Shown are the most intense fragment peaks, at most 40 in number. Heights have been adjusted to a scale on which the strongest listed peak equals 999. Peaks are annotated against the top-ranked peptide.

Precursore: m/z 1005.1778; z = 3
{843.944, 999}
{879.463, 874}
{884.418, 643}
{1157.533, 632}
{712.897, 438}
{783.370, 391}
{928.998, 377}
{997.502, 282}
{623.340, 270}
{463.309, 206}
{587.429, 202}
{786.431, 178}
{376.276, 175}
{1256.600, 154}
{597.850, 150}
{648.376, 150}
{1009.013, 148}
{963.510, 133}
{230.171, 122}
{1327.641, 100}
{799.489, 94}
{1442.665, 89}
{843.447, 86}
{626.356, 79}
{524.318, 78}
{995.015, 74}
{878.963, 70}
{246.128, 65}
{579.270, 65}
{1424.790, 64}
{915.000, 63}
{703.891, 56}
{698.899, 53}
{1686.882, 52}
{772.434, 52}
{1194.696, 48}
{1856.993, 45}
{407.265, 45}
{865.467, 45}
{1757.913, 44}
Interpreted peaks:
- y1 +K(tmt), 376.28
- y2 +S, 463.31
- y3 +C(cam), 623.34
- y4 +C(cam), 783.37
- y5 +T, 884.42
- y6 +L, 997.50
- y7 +C(cam), 1157.53
- y7++, 579.27
- y8 +V, 1256.60
- y9 +A, 1327.64
- y10 +D, 1442.67
- b1 +(tmt)-K(tmt), 587.43
- b3++ +PE, 407.27
- b5++ +SF, 524.32
- b6 +F, 1194.70
- b6++, 597.85
- b7++ +T, 648.38
- b8 +E, 1424.79
- b8++, 712.90
- b9++ +F, 786.43
- b10 +D, 1686.88
- b10++, 843.94
- b11 +A, 1757.91
- b11++, 879.46
- b12 +V, 1856.99
- b12++, 929.00
- b13++ +C(cam), 1009.01
- b8-H2O++, 703.89
- cleaved tag, 230.17
Leading candidate: (tmt)-K(tmt)PESFFTEFDAVC(cam)LTC(cam)C(cam)SK(tmt), probability 99%
Monoisotopic mass: 3012.5004 Da | Mass error: +3.7 ppm | Share of listed intensity explained: 90% | Cleavages seen: 16 of 18 | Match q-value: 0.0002 | Order not shown by the fragments: P2-E3, S4-F5

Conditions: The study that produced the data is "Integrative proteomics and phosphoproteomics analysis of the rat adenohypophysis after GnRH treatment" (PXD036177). The analysed material came from Rattus norvegicus. Recorded for this sample: material: adenohypophysis; multiplexed conditions: negative control and GnRH (gonadorelin) treated. The proteins underwent trypsin digestion. Fragment spectra were generated by HCD and measured on Q Exactive HF.